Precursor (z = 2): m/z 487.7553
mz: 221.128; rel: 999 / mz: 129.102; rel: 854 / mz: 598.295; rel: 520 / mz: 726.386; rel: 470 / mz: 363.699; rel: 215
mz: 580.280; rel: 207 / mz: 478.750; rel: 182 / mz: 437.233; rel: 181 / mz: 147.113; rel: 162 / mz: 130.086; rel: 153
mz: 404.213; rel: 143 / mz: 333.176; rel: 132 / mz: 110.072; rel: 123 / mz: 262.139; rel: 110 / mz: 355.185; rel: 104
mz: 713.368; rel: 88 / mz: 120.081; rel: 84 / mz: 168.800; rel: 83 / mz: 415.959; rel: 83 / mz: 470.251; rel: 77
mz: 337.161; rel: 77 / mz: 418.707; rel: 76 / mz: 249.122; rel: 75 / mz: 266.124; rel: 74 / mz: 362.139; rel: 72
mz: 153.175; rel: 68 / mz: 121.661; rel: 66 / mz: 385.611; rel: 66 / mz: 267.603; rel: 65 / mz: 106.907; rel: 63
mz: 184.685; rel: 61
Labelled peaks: 147.11 y1, 262.14 y2, 333.18 y3, 404.21 y4, 598.30 y6, 726.39 y7, 363.70 y7^2+, 437.23 y8^2+, 249.12 b2, 713.37 b7, 129.10 y1-18, 130.09 y1-17, 580.28 y6-18, 355.19 y7-17^2+, 221.13 a2, 478.75 precursor-18^2+, 266.12 GHA internal, 337.16 GHAA internal, 470.25 FKGH internal, 110.07 imm H, 120.08 imm F
Peptide candidates: {"TFKGHAADK": 0.99}
PTMs: none
Theoretical neutral mass: 973.4981 Da
Precursor error: -2.1 ppm
Share of listed intensity explained: 88%
Cleavages seen: 7 of 8
Source protein: Small ribosomal subunit protein uS19 (rpsS, Q2SU31)
Position in protein: 79-87
Order not fixed by the main ion series: G4-H5

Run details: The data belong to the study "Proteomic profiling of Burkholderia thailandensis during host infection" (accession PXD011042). The study covers Homo sapiens and Burkholderia thailandensis. Conditions of this sample: extract: total lysate (input); fraction: gel band 9. The sample was digested using trypsin. Run on Q Exactive.